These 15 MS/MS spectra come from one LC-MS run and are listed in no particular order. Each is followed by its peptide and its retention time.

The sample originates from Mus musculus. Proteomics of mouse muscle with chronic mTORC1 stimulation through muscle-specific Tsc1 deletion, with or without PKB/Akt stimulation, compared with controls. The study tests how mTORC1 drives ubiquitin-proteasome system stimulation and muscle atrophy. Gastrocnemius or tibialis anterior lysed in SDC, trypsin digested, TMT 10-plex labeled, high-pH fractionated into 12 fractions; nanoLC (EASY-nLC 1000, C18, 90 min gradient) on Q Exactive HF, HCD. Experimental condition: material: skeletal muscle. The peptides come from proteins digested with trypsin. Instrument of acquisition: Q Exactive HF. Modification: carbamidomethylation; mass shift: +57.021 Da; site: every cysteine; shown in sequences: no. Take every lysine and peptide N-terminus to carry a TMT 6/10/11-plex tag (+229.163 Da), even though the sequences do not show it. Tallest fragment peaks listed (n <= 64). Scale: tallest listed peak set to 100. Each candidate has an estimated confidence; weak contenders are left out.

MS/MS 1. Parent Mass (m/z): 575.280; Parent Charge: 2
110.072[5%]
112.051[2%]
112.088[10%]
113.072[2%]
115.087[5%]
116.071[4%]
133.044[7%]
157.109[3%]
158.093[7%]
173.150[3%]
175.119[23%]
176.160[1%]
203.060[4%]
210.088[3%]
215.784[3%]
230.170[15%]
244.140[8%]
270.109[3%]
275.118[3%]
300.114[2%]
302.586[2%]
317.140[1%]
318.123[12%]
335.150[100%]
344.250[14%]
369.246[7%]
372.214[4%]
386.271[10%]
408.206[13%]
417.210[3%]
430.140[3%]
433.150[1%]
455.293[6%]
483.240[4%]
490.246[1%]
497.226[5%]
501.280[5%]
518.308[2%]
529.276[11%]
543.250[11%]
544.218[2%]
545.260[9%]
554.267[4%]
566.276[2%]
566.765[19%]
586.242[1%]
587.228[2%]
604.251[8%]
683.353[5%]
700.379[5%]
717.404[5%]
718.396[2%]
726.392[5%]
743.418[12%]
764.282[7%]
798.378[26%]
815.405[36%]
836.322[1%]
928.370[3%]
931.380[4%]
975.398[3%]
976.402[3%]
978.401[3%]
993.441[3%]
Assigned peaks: 175.119: y1, 335.150: y2, 604.251: y5, 764.282: y6, 386.271: b1, 700.379: b4, 815.405: b5, 408.206: b5^2, 157.109: y1-H2O, 158.093: y1-NH3, 317.140: y2-H2O, 318.123: y2-NH3, 433.150: y3-NH3, 586.242: y5-H2O, 587.228: y5-NH3, 529.276: b2-NH3, 683.353: b4-NH3, 798.378: b5-NH3, 518.308: a2, 566.276: parent-H2O^2, 566.765: parent-NH3^2, 270.109: internal PGD, 430.140: internal CPGD, 112.088: Imm-R-NH3, 133.044: Imm-C(cam), 230.170: cleaved tag
Assignment: RCPGDCR [high]
Recorded at 14.5 min

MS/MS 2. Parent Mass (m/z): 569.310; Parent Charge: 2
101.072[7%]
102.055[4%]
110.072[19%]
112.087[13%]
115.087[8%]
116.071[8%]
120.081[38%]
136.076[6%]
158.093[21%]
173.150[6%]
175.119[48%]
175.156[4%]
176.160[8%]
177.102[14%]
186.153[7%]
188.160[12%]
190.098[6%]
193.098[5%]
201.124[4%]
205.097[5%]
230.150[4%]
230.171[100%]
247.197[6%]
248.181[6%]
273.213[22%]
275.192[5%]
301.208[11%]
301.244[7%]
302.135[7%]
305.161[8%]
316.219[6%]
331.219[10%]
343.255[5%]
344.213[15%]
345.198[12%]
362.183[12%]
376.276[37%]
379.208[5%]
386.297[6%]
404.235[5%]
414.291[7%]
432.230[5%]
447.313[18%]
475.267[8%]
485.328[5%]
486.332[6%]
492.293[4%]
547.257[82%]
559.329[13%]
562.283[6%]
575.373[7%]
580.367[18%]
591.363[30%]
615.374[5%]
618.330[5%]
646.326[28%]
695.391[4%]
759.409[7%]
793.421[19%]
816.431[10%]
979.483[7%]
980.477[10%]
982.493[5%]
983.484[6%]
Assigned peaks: 175.119: y1, 379.208: y3, 492.293: y4, 591.363: y5, 793.421: y7, 345.198: b1, 432.230: b2, 547.257: b3, 646.326: b4, 759.409: b5, 816.431: b6, 158.093: y1-NH3, 305.161: y2-NH3, 362.183: y3-NH3, 475.267: y4-NH3, 404.235: a2, 618.330: a4, 177.102: internal GF-CO, 205.097: internal GF, 302.135: internal SDV, 112.087: Imm-R-NH3, 120.081: Imm-F, 230.171: cleaved tag
Assignment: DSDVIGFR [high]
Recorded at 41.9 min

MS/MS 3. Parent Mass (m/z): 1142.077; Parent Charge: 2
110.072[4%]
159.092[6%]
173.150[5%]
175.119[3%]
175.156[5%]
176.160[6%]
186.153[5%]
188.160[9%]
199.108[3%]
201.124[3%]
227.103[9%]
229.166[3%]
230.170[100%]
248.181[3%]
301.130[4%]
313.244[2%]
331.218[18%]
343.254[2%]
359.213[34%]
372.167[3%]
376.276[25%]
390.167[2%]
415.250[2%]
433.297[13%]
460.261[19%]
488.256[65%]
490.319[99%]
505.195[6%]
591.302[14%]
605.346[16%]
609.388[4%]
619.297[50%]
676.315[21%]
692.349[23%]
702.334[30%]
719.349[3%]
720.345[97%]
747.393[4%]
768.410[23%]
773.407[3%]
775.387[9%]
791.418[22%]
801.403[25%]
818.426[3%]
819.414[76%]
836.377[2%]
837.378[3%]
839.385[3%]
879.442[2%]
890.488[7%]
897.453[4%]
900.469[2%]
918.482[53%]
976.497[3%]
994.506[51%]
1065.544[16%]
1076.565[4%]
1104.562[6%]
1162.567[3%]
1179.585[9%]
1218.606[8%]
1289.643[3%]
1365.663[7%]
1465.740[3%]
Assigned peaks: 376.276: y1, 433.297: y2, 490.319: y3, 605.346: y4, 768.410: y5, 897.453: y6, 994.506: y7, 1065.544: y8, 1179.585: y9, 1365.663: y10, 359.213: b1, 488.256: b2, 619.297: b3, 720.345: b4, 819.414: b5, 918.482: b6, 1104.562: b7, 1218.606: b8, 1289.643: b9, 879.442: y6-H2O, 976.497: y7-H2O, 1162.567: y9-NH3, 773.407: y12-H2O^2, 702.334: b4-H2O, 801.403: b5-H2O, 900.469: b6-H2O, 331.218: a1, 460.261: a2, 591.302: a3, 692.349: a4, 791.418: a5, 890.488: a6, 1076.565: a7, 199.108: internal PE-CO, 201.124: internal TV, 227.103: internal PE, 301.130: internal WN, 372.167: internal WNA, 390.167: internal PEY, 505.195: internal PEYD, 159.092: Imm-W, 230.170: cleaved tag
Assignment: EEMTVVWNAPEYDGGK [high]
Recorded at 61.6 min

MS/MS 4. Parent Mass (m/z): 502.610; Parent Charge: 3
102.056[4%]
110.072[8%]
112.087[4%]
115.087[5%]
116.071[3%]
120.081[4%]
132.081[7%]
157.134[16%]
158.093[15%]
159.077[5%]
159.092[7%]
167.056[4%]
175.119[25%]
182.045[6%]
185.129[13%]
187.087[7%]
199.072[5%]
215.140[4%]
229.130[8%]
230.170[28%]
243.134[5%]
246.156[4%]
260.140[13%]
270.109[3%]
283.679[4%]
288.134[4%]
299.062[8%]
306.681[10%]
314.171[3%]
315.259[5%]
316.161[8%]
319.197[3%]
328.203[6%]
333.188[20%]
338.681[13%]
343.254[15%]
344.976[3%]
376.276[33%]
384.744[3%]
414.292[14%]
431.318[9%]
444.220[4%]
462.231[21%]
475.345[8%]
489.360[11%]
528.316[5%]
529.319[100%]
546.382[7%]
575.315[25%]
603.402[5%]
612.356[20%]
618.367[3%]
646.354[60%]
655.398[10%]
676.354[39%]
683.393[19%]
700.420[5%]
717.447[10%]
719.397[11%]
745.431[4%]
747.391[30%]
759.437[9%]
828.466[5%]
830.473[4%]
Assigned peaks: 175.119: y1, 246.156: y2, 333.188: y3, 462.231: y4, 575.315: y5, 646.354: y6, 759.437: y7, 830.473: y8, 343.254: b1, 414.292: b2, 529.319: b3, 676.354: b4, 747.391: b5, 158.093: y1-NH3, 229.130: y2-NH3, 316.161: y3-NH3, 444.220: y4-H2O, 612.356: b4-CH4SO, 683.393: b5-CH4SO, 315.259: a1, 719.397: a5, 157.134: internal AL-CO, 159.077: internal SA, 185.129: internal AL, 215.140: internal LE-CO, 243.134: internal LE, 314.171: internal ALE, 102.056: Imm-E, 112.087: Imm-R-NH3, 230.170: cleaved tag
Assignment: LADM(+15.99)ALALESAR [fairly high]
Recorded at 58.8 min

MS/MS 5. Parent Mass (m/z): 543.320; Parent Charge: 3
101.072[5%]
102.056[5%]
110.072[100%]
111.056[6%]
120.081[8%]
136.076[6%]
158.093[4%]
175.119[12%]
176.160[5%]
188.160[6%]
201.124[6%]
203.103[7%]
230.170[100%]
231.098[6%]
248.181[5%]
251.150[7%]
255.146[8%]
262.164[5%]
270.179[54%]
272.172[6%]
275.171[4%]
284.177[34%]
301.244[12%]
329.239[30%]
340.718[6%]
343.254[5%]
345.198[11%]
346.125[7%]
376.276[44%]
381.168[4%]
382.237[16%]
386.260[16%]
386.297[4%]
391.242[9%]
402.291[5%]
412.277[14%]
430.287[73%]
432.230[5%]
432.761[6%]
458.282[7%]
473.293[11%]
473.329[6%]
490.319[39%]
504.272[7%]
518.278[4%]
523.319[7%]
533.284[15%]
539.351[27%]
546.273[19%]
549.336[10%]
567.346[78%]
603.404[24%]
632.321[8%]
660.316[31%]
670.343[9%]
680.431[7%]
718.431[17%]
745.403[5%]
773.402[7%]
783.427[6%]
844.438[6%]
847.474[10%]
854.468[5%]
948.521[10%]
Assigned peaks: 376.276: y1, 490.319: y2, 603.404: y3, 718.431: y4, 847.474: y5, 948.521: y6, 329.239: b1, 430.287: b2, 567.346: b3, 284.177: b3^2, 680.431: b4, 340.718: b4^2, 391.242: b5^2, 473.293: y2-NH3, 412.277: b2-H2O, 549.336: b3-H2O, 275.171: b3-H2O^2, 382.237: b5-H2O^2, 504.272: b7-H2O^2, 301.244: a1, 402.291: a2, 539.351: a3, 203.103: internal TE-CO, 231.098: internal TE, 251.150: internal HL, 346.125: internal TED, 102.056: Imm-E, 110.072: Imm-H, 230.170: cleaved tag
Assignment: VTHLTEDLNK [high]
Recorded at 42.8 min

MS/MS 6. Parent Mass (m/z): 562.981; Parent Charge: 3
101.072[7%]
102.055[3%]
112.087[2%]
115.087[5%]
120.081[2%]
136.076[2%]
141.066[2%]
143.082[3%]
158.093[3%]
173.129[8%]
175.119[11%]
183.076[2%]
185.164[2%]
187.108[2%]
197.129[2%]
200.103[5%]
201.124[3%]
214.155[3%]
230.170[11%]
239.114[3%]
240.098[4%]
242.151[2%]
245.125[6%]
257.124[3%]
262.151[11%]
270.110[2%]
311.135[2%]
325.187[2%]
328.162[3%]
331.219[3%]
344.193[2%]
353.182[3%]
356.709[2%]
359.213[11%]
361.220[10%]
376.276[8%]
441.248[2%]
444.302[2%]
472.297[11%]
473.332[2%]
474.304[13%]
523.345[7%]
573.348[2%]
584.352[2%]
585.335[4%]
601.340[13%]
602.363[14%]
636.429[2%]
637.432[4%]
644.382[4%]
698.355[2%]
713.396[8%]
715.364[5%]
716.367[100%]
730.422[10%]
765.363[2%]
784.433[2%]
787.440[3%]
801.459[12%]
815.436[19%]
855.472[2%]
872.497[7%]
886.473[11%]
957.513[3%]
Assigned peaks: 175.119: y1, 262.151: y2, 361.220: y3, 474.304: y4, 602.363: y5, 730.422: y6, 801.459: y7, 872.497: y8, 359.213: b1, 472.297: b2, 601.340: b3, 716.367: b4, 815.436: b5, 886.473: b6, 957.513: b7, 158.093: y1-NH3, 245.125: y2-NH3, 344.193: y3-NH3, 584.352: y5-H2O, 585.335: y5-NH3, 713.396: y6-NH3, 356.709: y6-H2O^2, 784.433: y7-NH3, 855.472: y8-NH3, 698.355: b4-H2O, 331.219: a1, 444.302: a2, 573.348: a3, 787.440: a5, 115.087: internal AA-CO, 143.082: internal AA, 187.108: internal VS, 200.103: internal AQ, 214.155: internal QL-CO, 242.151: internal QL, 257.124: internal QQ, 328.162: internal AQQ, 441.248: internal AQQL, 101.072: Imm-Q, 102.055: Imm-E, 112.087: Imm-R-NH3, 230.170: cleaved tag
Assignment: ELEDVAAQQLVSR [high]
Recorded at 58.5 min

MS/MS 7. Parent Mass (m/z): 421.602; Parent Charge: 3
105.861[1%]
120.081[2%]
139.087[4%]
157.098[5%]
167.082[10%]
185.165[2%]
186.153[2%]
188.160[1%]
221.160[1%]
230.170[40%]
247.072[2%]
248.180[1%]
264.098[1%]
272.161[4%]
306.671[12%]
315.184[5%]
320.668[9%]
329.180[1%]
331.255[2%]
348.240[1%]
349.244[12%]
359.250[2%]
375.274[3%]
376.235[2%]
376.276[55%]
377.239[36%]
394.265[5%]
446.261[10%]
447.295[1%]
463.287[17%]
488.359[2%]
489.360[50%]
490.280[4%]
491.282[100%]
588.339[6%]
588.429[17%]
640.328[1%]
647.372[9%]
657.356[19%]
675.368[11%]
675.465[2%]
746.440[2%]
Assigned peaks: 376.276: y1, 489.360: y2, 588.429: y3, 675.465: y4, 377.239: b1, 491.282: b2, 588.339: b3, 675.368: b4, 359.250: y1-NH3, 657.356: b4-H2O, 349.244: a1, 463.287: a2, 647.372: a4, 120.081: Imm-F, 230.170: cleaved tag
Assignment: FNPSVLK [high]
Recorded at 55.3 min

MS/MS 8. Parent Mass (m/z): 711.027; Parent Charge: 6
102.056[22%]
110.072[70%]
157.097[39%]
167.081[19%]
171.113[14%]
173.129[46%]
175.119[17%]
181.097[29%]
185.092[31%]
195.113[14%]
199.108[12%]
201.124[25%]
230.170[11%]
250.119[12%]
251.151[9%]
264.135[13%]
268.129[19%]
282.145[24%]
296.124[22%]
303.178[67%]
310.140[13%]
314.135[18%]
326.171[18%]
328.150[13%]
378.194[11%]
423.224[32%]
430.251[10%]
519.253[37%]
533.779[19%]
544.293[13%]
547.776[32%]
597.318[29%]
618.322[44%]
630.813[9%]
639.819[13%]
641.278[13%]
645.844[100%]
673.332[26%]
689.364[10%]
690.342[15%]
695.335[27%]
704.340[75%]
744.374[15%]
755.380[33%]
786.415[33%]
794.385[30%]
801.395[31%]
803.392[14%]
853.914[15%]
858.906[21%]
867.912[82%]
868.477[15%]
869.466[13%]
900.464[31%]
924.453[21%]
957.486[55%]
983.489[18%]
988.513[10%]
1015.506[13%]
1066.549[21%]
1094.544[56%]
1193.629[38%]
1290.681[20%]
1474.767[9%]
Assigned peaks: 175.119: y1, 303.178: y3, 519.253: y5, 618.322: y6, 755.380: y7, 378.194: y7^2, 983.489: y9, 1193.629: y11, 597.318: y11^2, 1290.681: y12, 645.844: y12^2, 689.364: y13^2, 1474.767: y14, 786.415: y15^2, 430.251: b2, 544.293: b3, 673.332: b4, 744.374: b5, 801.395: b6, 900.464: b7, 957.486: b8, 1094.544: b9, 547.776: b9^2, 639.819: b11^2, 704.340: b12^2, 803.392: b14^2, 867.912: b15^2, 924.453: b16^2, 630.813: b11-H2O^2, 695.335: b12-H2O^2, 794.385: b14-H2O^2, 858.906: b15-H2O^2, 1015.506: b18-H2O^2, 1066.549: a9, 157.097: internal GV, 167.081: internal PS-H2O, 171.113: internal PT-CO, 173.129: internal LS-CO, 181.097: internal PT-H2O, 185.092: internal PS, 195.113: internal PP, 199.108: internal PT, 201.124: internal LS, 251.151: internal LH, 264.135: internal SPP-H2O, 282.145: internal SPP, 296.124: internal PSE-H2O, 310.140: internal EPT-H2O, 314.135: internal PSE, 326.171: internal PLD, 328.150: internal EPT, 423.224: internal PPLD, 641.278: internal PSEPTE, 102.056: Imm-E, 110.072: Imm-H, 230.170: cleaved tag
Assignment: AENEAGVGHPSEPTEILSIEDPTSPPSPPLDLHVTDAGR [high]
Recorded at 71.9 min

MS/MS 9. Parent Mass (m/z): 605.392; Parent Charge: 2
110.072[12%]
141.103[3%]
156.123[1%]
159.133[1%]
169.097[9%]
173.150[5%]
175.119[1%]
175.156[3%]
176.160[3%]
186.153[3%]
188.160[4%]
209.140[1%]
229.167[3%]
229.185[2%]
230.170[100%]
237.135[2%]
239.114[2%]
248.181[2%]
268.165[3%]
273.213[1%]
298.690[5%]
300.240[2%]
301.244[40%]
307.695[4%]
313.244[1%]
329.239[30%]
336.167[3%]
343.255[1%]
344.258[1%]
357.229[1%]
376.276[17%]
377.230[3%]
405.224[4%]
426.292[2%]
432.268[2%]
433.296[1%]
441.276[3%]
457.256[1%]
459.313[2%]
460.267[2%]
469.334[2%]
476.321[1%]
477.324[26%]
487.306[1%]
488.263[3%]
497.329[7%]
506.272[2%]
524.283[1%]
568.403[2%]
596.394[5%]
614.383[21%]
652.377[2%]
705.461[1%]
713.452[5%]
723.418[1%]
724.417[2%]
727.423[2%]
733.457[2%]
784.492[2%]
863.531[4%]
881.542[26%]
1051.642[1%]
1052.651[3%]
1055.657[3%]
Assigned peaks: 376.276: y1, 477.324: y2, 614.383: y3, 713.452: y4, 357.229: y4^2, 784.492: y5, 881.542: y6, 441.276: y6^2, 329.239: b1, 426.292: b2, 497.329: b3, 596.394: b4, 733.457: b5, 459.313: y2-H2O, 863.531: y6-H2O, 432.268: y6-H2O^2, 301.244: a1, 469.334: a3, 568.403: a4, 705.461: a5, 141.103: internal PA-CO, 169.097: internal PA, 209.140: internal VH-CO, 237.135: internal VH, 239.114: internal HT, 268.165: internal PAV, 405.224: internal PAVH, 506.272: internal PAVHT, 110.072: Imm-H, 230.170: cleaved tag
Assignment: VPAVHTK [high]
Recorded at 29.0 min

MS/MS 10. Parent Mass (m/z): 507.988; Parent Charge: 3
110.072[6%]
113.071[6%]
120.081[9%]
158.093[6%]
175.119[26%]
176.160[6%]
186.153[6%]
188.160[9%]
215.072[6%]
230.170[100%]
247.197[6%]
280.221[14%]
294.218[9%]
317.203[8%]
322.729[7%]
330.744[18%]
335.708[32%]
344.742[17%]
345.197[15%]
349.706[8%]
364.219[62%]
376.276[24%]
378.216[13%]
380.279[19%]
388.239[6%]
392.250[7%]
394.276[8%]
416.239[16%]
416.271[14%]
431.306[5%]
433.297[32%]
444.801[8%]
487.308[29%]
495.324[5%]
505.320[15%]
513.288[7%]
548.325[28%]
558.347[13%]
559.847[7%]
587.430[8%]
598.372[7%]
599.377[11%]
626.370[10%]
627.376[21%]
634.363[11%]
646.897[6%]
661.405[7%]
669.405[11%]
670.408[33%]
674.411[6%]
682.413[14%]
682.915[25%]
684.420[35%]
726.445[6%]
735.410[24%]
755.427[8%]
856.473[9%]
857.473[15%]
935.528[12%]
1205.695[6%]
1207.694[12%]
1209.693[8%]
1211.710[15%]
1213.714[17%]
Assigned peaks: 376.276: y1, 505.320: y2, 634.363: y3, 735.410: y4, 935.528: y6, 587.430: b1, 294.218: b1^2, 344.742: b2^2, 394.276: b3^2, 444.801: b4^2, 487.308: y2-H2O, 230.170: cleaved tag
Assignment: KTVTEEK [high]
Recorded at 28.5 min

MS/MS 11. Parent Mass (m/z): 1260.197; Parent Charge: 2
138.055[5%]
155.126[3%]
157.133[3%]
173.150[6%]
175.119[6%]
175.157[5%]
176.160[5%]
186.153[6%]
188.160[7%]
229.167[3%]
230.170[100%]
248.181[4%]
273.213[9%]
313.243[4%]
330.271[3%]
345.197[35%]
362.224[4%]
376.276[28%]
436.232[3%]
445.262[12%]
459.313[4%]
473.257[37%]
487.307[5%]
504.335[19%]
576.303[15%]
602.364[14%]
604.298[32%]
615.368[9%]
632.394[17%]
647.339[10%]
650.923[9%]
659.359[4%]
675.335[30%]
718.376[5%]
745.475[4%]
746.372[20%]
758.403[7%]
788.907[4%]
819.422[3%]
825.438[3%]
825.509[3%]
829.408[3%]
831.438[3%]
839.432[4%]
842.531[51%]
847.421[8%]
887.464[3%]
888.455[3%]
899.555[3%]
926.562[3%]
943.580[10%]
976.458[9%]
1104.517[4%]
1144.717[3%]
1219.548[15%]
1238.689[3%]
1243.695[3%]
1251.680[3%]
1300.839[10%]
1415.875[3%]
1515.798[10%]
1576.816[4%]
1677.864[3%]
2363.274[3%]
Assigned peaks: 376.276: y1, 504.335: y2, 632.394: y3, 745.475: y4, 842.531: y5, 943.580: y6, 1300.839: y7, 1415.875: y8, 345.197: b1, 473.257: b2, 604.298: b3, 675.335: b4, 746.372: b5, 847.421: b6, 976.458: b7, 1104.517: b8, 1219.548: b9, 1576.816: b10, 788.907: b10^2, 1677.864: b11, 839.432: b11^2, 487.307: y2-NH3, 615.368: y3-NH3, 825.509: y5-NH3, 829.408: b6-H2O, 445.262: a2, 576.303: a3, 647.339: a4, 718.376: a5, 819.422: a6, 1251.680: parent-NH3^2, 459.313: internal KT, 230.170: cleaved tag
Assignment: DQMAATEQDKTPLQQK [high]
Recorded at 39.8 min

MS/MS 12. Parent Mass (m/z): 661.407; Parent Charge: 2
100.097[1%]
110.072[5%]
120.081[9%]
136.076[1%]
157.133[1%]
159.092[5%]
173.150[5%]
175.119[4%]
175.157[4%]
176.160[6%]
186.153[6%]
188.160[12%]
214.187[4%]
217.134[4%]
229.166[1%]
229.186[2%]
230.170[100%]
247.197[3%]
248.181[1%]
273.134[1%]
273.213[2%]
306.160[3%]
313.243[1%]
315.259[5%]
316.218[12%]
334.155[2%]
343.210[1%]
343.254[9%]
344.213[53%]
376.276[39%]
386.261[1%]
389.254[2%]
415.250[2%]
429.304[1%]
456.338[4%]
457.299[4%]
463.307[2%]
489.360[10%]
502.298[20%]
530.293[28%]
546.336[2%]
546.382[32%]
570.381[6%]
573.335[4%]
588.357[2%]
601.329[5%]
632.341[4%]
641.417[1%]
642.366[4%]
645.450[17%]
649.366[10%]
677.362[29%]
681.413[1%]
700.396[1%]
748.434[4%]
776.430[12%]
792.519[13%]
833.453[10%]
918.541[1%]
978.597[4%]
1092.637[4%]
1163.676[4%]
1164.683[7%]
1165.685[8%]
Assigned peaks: 376.276: y1, 489.360: y2, 546.382: y3, 645.450: y4, 792.519: y5, 978.597: y6, 344.213: b1, 530.293: b2, 677.362: b3, 776.430: b4, 833.453: b5, 316.218: a1, 502.298: a2, 649.366: a3, 748.434: a4, 306.160: internal WF-CO, 334.155: internal WF, 120.081: Imm-F, 159.092: Imm-W, 230.170: cleaved tag
Assignment: NWFVGLK [high]
Recorded at 75.2 min

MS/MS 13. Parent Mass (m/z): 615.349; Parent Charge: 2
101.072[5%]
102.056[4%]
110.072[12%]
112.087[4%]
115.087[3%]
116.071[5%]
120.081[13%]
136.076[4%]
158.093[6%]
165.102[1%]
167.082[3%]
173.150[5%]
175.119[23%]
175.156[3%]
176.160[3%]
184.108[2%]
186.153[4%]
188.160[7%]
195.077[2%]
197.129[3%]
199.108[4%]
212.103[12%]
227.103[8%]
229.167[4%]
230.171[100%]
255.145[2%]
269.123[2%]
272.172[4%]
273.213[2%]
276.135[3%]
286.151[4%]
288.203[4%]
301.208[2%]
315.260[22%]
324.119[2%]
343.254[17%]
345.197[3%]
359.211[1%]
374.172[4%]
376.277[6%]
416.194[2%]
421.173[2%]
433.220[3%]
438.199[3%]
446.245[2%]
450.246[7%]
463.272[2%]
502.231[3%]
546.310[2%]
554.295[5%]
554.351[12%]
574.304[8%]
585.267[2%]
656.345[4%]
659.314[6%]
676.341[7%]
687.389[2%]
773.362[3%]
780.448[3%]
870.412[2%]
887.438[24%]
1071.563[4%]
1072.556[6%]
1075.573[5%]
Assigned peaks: 175.119: y1, 450.246: y3, 676.341: y5, 887.438: y7, 343.254: b1, 554.351: b3, 780.448: b5, 158.093: y1-NH3, 286.151: y2-NH3, 433.220: y3-NH3, 659.314: y5-NH3, 773.362: y6-NH3, 870.412: y7-NH3, 315.260: a1, 374.172: internal PEF, 438.199: internal PNPE, 502.231: internal PEFQ, 585.267: internal PNPEF, 101.072: Imm-Q, 102.056: Imm-E, 112.087: Imm-R-NH3, 120.081: Imm-F, 230.171: cleaved tag
Assignment: IPNPEFQR [fairly high]
Recorded at 44.3 min

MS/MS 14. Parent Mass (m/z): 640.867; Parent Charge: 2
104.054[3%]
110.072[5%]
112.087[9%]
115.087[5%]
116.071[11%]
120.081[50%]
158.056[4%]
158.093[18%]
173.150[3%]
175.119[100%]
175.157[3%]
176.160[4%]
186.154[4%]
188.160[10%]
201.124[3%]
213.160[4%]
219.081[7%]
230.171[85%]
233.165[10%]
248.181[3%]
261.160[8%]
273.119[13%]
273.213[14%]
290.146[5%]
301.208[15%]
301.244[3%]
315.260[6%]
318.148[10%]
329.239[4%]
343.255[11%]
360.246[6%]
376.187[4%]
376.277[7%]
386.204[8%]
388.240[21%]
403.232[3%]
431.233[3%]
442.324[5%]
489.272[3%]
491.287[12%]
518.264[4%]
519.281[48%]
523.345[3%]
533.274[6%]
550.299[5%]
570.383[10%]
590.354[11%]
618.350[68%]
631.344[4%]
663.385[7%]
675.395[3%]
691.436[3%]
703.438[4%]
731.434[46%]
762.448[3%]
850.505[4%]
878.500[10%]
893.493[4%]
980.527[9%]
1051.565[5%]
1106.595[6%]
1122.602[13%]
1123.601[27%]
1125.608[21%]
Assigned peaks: 175.119: y1, 290.146: y2, 403.232: y3, 550.299: y4, 663.385: y5, 762.448: y6, 893.493: y7, 980.527: y8, 301.208: b1, 388.240: b2, 519.281: b3, 618.350: b4, 731.434: b5, 878.500: b6, 158.093: y1-NH3, 273.119: y2-NH3, 386.204: y3-NH3, 533.274: y4-NH3, 273.213: a1, 360.246: a2, 491.287: a3, 590.354: a4, 703.438: a5, 850.505: a6, 213.160: internal VL, 219.081: internal SM, 233.165: internal LF-CO, 261.160: internal LF, 318.148: internal SMV, 376.187: internal FLD, 431.233: internal SMVL, 489.272: internal LFLD, 104.054: Imm-M, 112.087: Imm-R-NH3, 120.081: Imm-F, 230.171: cleaved tag
Assignment: ASMVLFLDR [high]
Recorded at 74.0 min

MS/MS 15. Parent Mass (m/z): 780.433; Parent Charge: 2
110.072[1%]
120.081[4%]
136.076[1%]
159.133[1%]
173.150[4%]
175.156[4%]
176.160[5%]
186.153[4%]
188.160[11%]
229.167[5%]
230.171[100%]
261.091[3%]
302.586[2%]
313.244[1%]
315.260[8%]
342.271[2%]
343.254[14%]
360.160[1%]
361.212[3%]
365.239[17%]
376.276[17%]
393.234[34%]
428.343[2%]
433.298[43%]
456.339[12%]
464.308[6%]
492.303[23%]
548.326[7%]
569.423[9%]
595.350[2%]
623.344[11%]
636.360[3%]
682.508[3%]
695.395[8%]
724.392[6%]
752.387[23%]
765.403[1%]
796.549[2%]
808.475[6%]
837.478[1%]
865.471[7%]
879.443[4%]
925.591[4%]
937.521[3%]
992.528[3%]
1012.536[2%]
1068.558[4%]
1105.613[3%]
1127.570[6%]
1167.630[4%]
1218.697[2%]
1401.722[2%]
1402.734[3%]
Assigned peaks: 376.276: y1, 433.298: y2, 548.326: y3, 695.395: y4, 808.475: y5, 937.521: y6, 1068.558: y7, 1167.630: y8, 393.234: b1, 492.303: b2, 623.344: b3, 752.387: b4, 865.471: b5, 1012.536: b6, 1127.570: b7, 365.239: a1, 464.308: a2, 595.350: a3, 724.392: a4, 837.478: a5, 261.091: internal ME, 360.160: internal VME, 120.081: Imm-F, 136.076: Imm-Y, 230.171: cleaved tag
Assignment: YVMELFDGK [high]
Recorded at 80.7 min